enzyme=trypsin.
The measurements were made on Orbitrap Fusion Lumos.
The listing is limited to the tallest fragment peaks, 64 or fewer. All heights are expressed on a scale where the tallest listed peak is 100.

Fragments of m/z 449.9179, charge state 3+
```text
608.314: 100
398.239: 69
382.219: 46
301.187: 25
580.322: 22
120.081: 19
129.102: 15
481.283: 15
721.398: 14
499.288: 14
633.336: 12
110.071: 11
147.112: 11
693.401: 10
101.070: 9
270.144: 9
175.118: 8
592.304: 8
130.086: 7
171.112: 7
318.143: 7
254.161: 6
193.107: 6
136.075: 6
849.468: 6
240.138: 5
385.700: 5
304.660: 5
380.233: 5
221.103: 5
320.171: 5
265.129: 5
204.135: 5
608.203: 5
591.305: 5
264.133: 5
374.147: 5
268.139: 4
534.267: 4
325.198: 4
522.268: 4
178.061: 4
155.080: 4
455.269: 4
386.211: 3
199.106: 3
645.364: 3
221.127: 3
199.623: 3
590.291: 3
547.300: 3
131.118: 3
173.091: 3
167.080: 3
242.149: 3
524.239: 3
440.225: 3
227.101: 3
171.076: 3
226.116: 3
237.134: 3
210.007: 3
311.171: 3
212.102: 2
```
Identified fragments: 147.112 y1 +K, 204.135 y2 +G, 301.187 y3 +P, 398.239 y4 +P, 199.623 y4^2, 499.288 y5 +T, 254.161 b2 +RP, 325.198 b3 +A, 382.219 b4 +G, 240.138 b5^2 +P, 608.314 b6 +E, 304.660 b6^2, 721.398 b7 +L, 129.102 y1-H2O, 130.086 y1-NH3, 237.134 b2-NH3, 580.322 a6, 693.401 a7, 155.080 int(GP), 171.112 int(TP-CO), 199.106 int(TP), 226.116 int(PAG), 227.101 int(PE), 242.149 int(LQ), 101.070 imm. Q
Proposed sequence: RPAGPELQTPPGK
Conf.: 99%
Mods: none
Error: +0.9 ppm
Explained intensity: 65%
Bond coverage: 11 of 12
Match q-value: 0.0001
Order not fixed by the main ion series: R1-P2